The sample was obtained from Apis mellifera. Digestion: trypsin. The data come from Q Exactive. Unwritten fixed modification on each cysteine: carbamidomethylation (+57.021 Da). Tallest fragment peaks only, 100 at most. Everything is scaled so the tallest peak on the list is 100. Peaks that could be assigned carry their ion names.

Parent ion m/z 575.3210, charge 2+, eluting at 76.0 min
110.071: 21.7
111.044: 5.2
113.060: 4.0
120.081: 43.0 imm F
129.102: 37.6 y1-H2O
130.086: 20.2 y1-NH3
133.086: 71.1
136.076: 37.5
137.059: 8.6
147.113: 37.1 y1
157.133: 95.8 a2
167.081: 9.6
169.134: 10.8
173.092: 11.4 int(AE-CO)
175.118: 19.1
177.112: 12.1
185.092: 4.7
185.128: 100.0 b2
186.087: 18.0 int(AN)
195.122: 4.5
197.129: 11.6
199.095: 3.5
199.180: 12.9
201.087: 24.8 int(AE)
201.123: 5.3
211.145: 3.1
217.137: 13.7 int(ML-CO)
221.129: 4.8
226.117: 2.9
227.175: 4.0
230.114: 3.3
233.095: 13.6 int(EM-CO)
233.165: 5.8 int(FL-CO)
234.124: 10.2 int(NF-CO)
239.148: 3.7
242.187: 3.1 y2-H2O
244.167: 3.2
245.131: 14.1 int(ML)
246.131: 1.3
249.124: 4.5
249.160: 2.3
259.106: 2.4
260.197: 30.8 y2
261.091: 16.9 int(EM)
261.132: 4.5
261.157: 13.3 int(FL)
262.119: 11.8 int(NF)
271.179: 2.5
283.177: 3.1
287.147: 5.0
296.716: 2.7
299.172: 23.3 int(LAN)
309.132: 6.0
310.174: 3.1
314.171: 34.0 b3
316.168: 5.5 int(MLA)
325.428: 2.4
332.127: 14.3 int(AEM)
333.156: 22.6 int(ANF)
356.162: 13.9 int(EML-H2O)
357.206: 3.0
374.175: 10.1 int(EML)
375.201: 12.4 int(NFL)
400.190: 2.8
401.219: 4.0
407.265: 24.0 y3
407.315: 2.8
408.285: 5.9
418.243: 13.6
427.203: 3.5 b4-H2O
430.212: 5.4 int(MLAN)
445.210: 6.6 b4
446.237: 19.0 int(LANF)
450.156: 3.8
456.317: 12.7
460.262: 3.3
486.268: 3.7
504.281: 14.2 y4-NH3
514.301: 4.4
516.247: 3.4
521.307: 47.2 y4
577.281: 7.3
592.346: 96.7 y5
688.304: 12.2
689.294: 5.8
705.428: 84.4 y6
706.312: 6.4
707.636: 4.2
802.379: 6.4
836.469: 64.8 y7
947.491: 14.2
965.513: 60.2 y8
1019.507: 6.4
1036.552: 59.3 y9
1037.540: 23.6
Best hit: IAEMLANFLK (confidence 99%)
Elemental formula: C53H88N12O14S
Share of listed intensity explained: 71%
Bond coverage: 9 of 9
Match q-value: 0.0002
Neutral mass: 1148.627 Da